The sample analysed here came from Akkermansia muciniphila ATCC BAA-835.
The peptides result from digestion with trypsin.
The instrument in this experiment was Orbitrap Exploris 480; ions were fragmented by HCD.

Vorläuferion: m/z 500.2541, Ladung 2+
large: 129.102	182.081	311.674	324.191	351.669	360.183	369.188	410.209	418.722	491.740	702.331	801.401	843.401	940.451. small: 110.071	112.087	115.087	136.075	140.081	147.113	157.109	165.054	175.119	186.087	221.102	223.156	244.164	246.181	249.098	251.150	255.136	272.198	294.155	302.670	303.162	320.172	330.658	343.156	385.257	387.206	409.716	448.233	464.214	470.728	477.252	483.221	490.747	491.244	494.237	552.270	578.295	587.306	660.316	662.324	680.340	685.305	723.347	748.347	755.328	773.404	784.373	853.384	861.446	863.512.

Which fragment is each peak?
y1 +Y = 182.081; y5 = 680.340; y6 +Y = 843.401; b2 +RY = 320.172; b3 +Q = 448.233; b4++ +R = 302.670; b5++ +D = 360.183; b6++ +V = 409.716; y5-H2O = 662.324; b4-NH3 = 587.306; b4-NH3++ = 294.155; b5-NH3 = 702.331; b5-NH3++ = 351.669; b6-NH3 = 801.401; precursor-H2O++ = 491.244; precursor-NH3++ = 491.740; imm. R-NH3 = 112.087; imm. Y = 136.075

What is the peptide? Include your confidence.
1. RYQRDVY, firm, 99%

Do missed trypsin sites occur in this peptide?
The count is 2, after R1 and R4.